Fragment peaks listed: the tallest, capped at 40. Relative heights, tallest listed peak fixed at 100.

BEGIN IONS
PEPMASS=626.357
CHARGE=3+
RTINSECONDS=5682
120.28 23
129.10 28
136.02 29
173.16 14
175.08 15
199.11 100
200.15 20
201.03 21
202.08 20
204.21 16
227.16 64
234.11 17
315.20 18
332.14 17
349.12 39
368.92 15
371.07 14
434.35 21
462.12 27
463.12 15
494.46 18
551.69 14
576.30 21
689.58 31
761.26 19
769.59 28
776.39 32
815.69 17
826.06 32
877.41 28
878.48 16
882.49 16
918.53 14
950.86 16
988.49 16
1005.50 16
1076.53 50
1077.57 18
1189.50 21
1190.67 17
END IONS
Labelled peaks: 204.21 (y(2)) | 332.14 (y(3)) | 576.30 (y(5)) | 776.39 (y(7)) | 877.41 (y(8)) | 1005.50 (y(9)) | 1076.53 (y(10)) | 1189.50 (y(11)) | 769.59 (y(14)++) | 826.06 (y(15)++) | 882.49 (y(16)++) | 227.16 (b(2)) | 129.10 (y(1)-H2O) | 315.20 (y(3)-NH3) | 988.49 (y(9)-NH3) | 494.46 (y(9)-H2O++) | 199.11 (a(2)) | 878.48 (y(8) 13C) | 1077.57 (y(10) 13C) | 1190.67 (y(11) 13C)
Candidates:
#1 ILLSNFLAQTEALMKGK (firm, 99%)
Modifications: none | Elemental formula: C85H145N21O24S | Explained intensity: 59% | Residues the ladder does not order: S4-F6, E11-A12, L13-M14, G16-K17

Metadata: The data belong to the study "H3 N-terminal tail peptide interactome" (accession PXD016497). The analysed material came from Xenopus laevis. Conditions of this sample: material: egg extract; extract: biotinylated H3.3 N-terminal tail peptide pull-down, streptavidin beads. Proteolytic enzyme: trypsin. Mass spectrometer: Orbitrap Fusion. Fragmentation method: HCD. Expect fragment mass errors of up to 0.5 m/z.